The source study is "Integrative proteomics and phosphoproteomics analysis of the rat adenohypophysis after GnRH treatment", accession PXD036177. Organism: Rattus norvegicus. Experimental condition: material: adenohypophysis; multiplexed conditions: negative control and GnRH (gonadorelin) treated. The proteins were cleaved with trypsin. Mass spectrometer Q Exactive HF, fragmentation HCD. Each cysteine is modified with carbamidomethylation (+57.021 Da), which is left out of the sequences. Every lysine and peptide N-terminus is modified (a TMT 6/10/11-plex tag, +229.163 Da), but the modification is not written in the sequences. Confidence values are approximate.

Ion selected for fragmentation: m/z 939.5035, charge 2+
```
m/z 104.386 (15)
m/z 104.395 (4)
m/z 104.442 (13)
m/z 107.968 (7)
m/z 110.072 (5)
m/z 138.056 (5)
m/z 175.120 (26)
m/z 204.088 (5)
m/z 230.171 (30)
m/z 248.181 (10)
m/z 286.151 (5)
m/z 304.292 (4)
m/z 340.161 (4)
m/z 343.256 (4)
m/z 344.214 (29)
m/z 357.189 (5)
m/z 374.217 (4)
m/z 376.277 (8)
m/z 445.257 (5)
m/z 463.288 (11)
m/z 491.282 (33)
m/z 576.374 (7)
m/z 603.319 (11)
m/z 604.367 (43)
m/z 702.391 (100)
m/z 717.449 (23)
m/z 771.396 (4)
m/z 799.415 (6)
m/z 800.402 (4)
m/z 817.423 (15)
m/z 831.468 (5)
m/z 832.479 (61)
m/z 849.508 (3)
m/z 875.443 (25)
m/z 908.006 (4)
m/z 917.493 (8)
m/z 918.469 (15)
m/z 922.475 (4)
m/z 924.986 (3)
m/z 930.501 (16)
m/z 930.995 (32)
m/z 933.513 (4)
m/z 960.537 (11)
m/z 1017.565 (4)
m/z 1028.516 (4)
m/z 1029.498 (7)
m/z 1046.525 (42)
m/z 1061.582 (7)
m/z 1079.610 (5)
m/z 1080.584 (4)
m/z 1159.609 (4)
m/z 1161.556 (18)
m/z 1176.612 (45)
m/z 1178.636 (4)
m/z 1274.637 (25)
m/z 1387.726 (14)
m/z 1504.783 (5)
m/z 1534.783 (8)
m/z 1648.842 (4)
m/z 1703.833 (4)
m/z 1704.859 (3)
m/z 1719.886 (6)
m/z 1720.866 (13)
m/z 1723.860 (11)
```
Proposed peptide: NFILDQTN[Deamidated]VSAAAQR
Match confidence: very strong, 99%
Close rivals: -
Modifications: deamidation on N8
Chemical formula: C78[13C]4H133N22[15N]O27
Mass error: +4.2 ppm
Bonds covered: 12 of 14
Neutral mass: 1876.992 Da
Residues whose order the peaks leave open: S10-A11, A13-Q14
Assigned peaks:
175.120,y1
374.217,y3
445.257,y4
603.319,y6
702.391,y7
817.423,y8
918.469,y9
1046.525,y10
1161.556,y11
1274.637,y12
1387.726,y13
1534.783,y14
344.214,b1
491.282,b2
604.367,b3
717.449,b4
832.479,b5
960.537,b6
1061.582,b7
1176.612,b8
1504.783,b12
286.151,y2-17
357.189,y3-17
799.415,y8-18
800.402,y8-17
1028.516,y10-18
1029.498,y10-17
463.288,a2
576.374,a3
930.501,precursor-18(2+)
930.995,precursor-17(2+)
230.171,cleaved tag